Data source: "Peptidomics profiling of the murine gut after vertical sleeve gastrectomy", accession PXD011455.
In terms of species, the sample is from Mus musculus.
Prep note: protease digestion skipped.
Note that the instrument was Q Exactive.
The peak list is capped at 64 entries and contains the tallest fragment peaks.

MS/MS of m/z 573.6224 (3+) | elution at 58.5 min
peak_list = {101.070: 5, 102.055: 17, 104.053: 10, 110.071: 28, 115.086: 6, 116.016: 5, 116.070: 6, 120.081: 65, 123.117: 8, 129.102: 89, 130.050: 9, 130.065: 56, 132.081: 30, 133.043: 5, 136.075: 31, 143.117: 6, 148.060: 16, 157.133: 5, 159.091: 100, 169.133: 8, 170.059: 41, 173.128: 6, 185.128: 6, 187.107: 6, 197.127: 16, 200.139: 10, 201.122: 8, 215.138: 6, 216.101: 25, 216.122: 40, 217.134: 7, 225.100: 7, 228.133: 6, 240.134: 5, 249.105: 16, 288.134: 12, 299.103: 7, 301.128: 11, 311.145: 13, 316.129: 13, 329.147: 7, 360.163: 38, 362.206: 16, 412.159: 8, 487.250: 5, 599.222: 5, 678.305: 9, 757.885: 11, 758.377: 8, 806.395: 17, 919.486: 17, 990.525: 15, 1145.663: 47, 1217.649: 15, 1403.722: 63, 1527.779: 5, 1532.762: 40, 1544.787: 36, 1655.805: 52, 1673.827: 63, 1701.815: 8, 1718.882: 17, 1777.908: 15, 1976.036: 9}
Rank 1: WEWNLAIKKDWTE
Estimated confidence: high
Matched intensity: 30% | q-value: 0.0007 | Protein match: Rho GDP-dissociation inhibitor 2 (Arhgdib, Q61599) | Residues: 188-200 | Taxon: Mus musculus | Measured neutral mass: 1717.845 Da
Ions assigned:
mz,ion
102.06,imm E
130.05,y1-H2O+
148.06,y1+
159.09,imm W
249.11,y2+
288.13,a2+
316.13,b2+
487.25,y8-NH3++
599.22,b4-NH3+
678.31,y5+
757.89,y12-H2O++
758.38,y12-NH3++
806.40,y6+
919.49,y7+
990.53,y8+
1217.65,y10+
1403.72,y11+
1532.76,y12+